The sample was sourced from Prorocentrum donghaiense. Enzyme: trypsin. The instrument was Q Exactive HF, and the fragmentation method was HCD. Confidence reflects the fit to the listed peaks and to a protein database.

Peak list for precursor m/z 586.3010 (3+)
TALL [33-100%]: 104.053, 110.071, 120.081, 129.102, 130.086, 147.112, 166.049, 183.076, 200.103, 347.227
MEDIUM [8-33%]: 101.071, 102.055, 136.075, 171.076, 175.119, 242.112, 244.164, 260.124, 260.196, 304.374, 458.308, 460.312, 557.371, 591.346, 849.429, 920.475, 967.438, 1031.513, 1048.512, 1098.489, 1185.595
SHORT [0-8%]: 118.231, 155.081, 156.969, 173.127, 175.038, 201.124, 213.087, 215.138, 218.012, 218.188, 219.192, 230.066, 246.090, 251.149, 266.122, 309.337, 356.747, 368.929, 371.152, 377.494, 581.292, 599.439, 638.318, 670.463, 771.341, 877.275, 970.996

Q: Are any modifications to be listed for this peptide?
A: No modifications to list.

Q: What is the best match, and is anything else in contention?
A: AQTSALHQAEEMLSIK, probability 0.99

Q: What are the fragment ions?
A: [(147.11, "y1"), (260.20, "y2"), (347.23, "y3"), (460.31, "y4"), (591.35, "y5"), (849.43, "y7"), (920.48, "y8"), (1185.60, "y10"), (200.10, "b2"), (129.10, "y1-H2O"), (130.09, "y1-NH3"), (1031.51, "y9-NH3"), (183.08, "b2-NH3"), (371.15, "b4-NH3"), (173.13, "internal LS-CO"), (201.12, "internal LS"), (242.11, "internal TSA-H2O"), (251.15, "internal LH"), (260.12, "internal TSA"), (266.12, "internal HQ"), (101.07, "immonium Q"), (102.06, "immonium E"), (104.05, "immonium M"), (110.07, "immonium H")]